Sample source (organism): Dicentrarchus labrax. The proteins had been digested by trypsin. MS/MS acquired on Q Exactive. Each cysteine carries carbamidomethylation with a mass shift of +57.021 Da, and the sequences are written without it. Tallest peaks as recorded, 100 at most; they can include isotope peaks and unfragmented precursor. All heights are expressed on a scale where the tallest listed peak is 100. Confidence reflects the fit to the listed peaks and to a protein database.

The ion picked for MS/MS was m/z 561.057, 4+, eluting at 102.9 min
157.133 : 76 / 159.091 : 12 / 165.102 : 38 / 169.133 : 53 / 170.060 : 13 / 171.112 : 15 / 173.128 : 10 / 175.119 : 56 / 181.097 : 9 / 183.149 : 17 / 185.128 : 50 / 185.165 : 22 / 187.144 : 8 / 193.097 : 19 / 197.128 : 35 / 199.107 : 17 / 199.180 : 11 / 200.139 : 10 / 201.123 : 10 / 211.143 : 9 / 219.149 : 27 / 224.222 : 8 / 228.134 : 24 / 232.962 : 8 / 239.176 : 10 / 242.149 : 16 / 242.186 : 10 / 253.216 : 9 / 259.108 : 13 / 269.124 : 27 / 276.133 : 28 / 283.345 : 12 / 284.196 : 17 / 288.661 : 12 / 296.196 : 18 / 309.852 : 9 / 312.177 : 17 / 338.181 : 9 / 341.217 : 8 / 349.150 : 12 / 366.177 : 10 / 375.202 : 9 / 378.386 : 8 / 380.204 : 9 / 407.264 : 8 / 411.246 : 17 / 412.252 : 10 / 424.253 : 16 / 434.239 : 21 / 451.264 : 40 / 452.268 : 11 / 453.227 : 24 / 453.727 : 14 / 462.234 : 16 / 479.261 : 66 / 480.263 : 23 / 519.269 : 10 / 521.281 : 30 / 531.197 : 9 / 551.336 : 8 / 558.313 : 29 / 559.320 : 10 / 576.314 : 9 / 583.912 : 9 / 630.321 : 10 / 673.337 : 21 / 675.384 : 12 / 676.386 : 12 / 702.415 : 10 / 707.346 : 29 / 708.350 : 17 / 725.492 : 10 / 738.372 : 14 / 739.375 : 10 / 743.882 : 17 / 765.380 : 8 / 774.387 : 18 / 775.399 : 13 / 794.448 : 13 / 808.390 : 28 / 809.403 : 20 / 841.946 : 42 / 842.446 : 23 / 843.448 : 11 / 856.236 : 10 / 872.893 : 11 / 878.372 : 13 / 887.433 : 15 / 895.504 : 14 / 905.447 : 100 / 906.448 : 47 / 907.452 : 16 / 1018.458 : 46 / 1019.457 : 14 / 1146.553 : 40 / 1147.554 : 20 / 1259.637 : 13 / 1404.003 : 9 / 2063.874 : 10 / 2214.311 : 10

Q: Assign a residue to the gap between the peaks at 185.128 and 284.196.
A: It works out to 99.068, which fits valine (V) (residue mass 99.068).

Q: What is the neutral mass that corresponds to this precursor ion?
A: Multiplying (m/z − 1.00728) by 4 gives a neutral mass of 2240.199 Da.

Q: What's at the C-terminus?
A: Arginine, written R.

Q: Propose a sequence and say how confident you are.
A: ALVFQPVVQLKDETDFVHR (confidence 0.99)

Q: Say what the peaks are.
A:
175.119: y1
312.177: y2
411.246: y3
558.313: y4
673.337: y5
774.387: y6
1018.458: y8
1146.553: y9
1259.637: y10
630.321: y10++
743.882: y12++
841.946: y14++
185.128: b2
284.196: b3
157.133: a2
296.196: int(PVV)
341.217: int(VQL)
375.202: int(VFQ)
424.253: int(QPVV)
412.252: y3 M+1
559.320: y4 M+1
842.446: y14++ M+1
1019.457: y8 M+1
1147.554: y9 M+1

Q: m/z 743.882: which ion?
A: The peak at m/z 743.882 is assigned to y12++, which represents the last 12 residues (VQLKDETDFVHR), charge 2+.